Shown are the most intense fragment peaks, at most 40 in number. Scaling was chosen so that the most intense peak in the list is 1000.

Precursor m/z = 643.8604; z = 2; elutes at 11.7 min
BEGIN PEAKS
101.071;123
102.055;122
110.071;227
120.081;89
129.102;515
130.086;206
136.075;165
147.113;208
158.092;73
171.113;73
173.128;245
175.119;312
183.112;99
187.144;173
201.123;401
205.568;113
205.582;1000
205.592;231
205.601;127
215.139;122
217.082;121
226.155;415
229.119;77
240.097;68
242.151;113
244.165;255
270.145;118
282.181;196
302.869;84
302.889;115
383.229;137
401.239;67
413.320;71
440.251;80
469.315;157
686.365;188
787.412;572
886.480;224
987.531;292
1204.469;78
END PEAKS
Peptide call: LSVTVTGC(+57.02)PKPK
How sure: 99%
Modifications: carbamidomethylation on C8
Calculated monoisotopic mass: 1285.7064 Da
Precursor error: -0.1 ppm
Share of listed intensity explained: 52%
Protein match: Titin (Ttn, A2ASS6)
Organism: Mus musculus
Peak annotations:
BEGIN PEAKS
101.071;123 ?
102.055;122 ?
110.071;227 ?
120.081;89 ?
129.102;515 y1-H2O+
130.086;206 y1-NH3+
136.075;165 ?
147.113;208 y1+
158.092;73 ?
171.113;73 ?
173.128;245 a2+
175.119;312 ?
183.112;99 b2-H2O+
187.144;173 ?
201.123;401 b2+
205.568;113 ?
205.582;1000 ?
205.592;231 ?
205.601;127 ?
215.139;122 ?
217.082;121 ?
226.155;415 y2-H2O+
229.119;77 ?
240.097;68 ?
242.151;113 ?
244.165;255 y2+
270.145;118 ?
282.181;196 b3-H2O+
302.869;84 ?
302.889;115 ?
383.229;137 b4-H2O+
401.239;67 b4+
413.320;71 ?
440.251;80 ?
469.315;157 y4+
686.365;188 y6+
787.412;572 y7+
886.480;224 y8+
987.531;292 y9+
1204.469;78 ?
END PEAKS

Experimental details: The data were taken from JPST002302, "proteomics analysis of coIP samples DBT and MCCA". The sample was obtained from Mus musculus. Sample conditions: genotype: wild type; treatment: IgG control pull-down. Proteins were subjected to digestion with trypsin. Run on Q Exactive, fragmented with HCD.